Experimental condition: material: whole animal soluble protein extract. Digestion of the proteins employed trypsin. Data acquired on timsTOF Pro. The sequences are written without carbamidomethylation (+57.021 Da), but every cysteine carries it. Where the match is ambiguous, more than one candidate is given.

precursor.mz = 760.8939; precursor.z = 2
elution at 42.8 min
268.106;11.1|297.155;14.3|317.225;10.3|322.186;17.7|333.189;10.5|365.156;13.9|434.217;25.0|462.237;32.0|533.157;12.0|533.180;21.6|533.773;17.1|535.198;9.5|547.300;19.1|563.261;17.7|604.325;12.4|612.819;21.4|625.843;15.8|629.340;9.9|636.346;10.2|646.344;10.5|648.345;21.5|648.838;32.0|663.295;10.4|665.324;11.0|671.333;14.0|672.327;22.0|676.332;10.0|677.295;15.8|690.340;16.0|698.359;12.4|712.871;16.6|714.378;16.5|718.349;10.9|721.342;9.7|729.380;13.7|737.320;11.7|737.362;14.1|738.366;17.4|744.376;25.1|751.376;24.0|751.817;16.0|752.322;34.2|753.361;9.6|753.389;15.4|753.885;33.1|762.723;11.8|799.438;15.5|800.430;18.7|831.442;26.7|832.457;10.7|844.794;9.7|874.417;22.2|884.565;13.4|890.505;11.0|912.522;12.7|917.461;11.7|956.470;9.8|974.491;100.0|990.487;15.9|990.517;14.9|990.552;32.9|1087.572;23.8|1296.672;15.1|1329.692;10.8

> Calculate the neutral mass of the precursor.
Taking the proton mass 1.00728 off the m/z and then multiplying by 2 gives 1519.773 Da.

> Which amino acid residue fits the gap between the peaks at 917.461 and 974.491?
Between the peaks lies a gap of 57.030, matching glycine (G), for which the residue mass is 57.021.

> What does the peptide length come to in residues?
14 residues long.

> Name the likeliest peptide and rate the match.
PQAHIGQVLDESAR, probability 0.99

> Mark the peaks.
974.491 -> y9, 462.237 -> y4, 831.442 -> b8, 434.217 -> b4, 1087.572 -> y10, 672.327 -> y6-H2O, 648.345 -> y12^2+, 612.819 -> y11^2+, 547.300 -> b5, 322.186 -> int. AHI, 714.378 -> b7-H2O, 690.340 -> y6, 297.155 -> b3, 604.325 -> b6, 917.461 -> y8, 665.324 -> b13-NH3^2+, 333.189 -> y3, 956.470 -> y9-H2O

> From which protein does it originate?
Uncharacterized protein (XAT740_LOCUS26409, A0A815A3L9, Adineta ricciae), residues 406 to 419 (shared; other genes: 2).